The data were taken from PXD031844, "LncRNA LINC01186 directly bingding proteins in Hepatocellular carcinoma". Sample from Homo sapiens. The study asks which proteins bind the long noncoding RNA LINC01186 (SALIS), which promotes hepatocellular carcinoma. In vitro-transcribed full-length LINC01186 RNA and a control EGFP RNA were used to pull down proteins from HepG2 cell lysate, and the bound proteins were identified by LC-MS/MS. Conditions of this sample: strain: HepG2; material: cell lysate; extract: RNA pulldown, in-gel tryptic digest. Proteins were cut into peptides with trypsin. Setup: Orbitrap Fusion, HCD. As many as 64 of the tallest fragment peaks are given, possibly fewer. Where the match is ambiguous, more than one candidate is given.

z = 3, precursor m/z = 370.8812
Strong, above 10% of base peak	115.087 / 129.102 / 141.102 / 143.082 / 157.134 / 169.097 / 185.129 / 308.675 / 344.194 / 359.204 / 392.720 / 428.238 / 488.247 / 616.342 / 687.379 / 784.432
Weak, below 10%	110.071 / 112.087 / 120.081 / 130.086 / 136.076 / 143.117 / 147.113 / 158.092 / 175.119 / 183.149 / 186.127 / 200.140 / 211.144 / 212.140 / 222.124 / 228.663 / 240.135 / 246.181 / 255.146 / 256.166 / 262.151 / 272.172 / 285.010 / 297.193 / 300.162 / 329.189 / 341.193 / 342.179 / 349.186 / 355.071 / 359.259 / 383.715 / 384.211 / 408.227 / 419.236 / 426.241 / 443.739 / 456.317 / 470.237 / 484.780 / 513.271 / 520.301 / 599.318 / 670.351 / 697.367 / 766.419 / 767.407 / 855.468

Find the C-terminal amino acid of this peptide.
R, that is, arginine.

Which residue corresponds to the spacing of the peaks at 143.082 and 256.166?
The distance between the peaks is 113.084, which fits the residue mass of leucine or isoleucine (L/I), 113.084.

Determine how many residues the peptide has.
11 residues long.

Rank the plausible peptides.
AALAPAKESPR
Posterior probability: 99%

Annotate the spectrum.
immonium R-NH3 112.09, a2 115.09, int(AP-CO) 141.10, b2 143.08, int(AL-CO) 157.13, y1-NH3 158.09, int(AP) 169.10, y1 175.12, int(AL) 185.13, int(AK) 200.14, int(APA) 240.14, y2-NH3 255.15, b3 256.17, y2 272.17, int(PAK) 297.19, y5-NH3++ 300.16, y5++ 308.68, y3-H2O 341.19, y3-NH3 342.18, y6++ 344.19, y3 359.20, y7-H2O++ 383.72, y7++ 392.72, y8-H2O++ 419.24, y8++ 428.24, y4-H2O 470.24, y9++ 484.78, y4 488.25, int(PAKES) 513.27, y10++ 520.30, y5-NH3 599.32, y5 616.34, y6-NH3 670.35, y6 687.38, y7-H2O 766.42, y7-NH3 767.41, y7 784.43, y8 855.47

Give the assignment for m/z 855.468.
The ion y8 gives the peak at m/z 855.468; it corresponds to the last 8 residues (APAKESPR), charge 1+.

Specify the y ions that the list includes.
y1, y2, y3, y4, y5, y6, y7, y8, y9 and y10.

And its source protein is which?
Treacle protein (TCOF1, Q13428), residues 898 to 908.

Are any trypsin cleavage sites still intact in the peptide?
Yes: after K7 (1 in all).